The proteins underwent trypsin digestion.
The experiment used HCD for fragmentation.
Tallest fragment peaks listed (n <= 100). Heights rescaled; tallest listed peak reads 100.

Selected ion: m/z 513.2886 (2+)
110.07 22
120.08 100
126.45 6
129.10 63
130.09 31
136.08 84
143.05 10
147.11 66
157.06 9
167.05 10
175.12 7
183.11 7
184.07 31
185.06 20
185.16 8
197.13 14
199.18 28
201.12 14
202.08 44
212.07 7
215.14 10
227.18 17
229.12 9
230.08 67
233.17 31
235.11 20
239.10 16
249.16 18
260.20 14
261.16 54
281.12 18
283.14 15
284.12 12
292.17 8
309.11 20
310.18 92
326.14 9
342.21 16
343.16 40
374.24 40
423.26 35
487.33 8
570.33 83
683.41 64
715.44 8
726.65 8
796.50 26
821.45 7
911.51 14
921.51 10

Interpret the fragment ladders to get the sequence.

The precursor's neutral mass is 1024.563 Da, given m/z 513.2886 and charge 2+.

y series (read from the C-terminus; start 19.018, water plus a proton):
y1 147.11: +128.09 = K
y2 310.18: +163.07 = Y
y3 423.26: +113.08 = L/I
y4 570.33: +147.07 = F
y5 683.41: +113.08 = L/I
y6 796.50: +113.09 = L/I
y7 911.51: +115.01 = D
Intact peptide (MH+) less the final y ion: 114.06 = N

b ladder, read from the N-terminal end, beginning with a proton (1.007):
b2 230.08: +229.07 = tentatively D + N, order unknown
b3 343.16: +113.08 = L/I

NDLIFLYK, calculated mass 1024.559 Da, is the peptide that was matched. The steps do not tell L from I, so the letters chosen there are not shown by the ladders.

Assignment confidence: 99%
Explained peaks:
120.08: imm(F)
310.18: y(2)
136.08: imm(Y)
570.33: y(4)
230.08: b(2)
147.11: y(1)
683.41: y(5)
129.10: y(1)-H2O
261.16: int(IF)
202.08: a(2)
374.24: int(LIF)
343.16: b(3)
423.26: y(3)
233.17: int(IF-CO)
130.09: y(1)-NH3
199.18: int(LI-CO)
796.50: y(6)
227.18: int(LI)
342.21: y(5)++
201.12: int(DL-CO)
911.51: y(7)
326.14: b(3)-NH3
229.12: int(DL)
487.33: int(LIFL)
292.17: y(2)-H2O
212.07: b(2)-H2O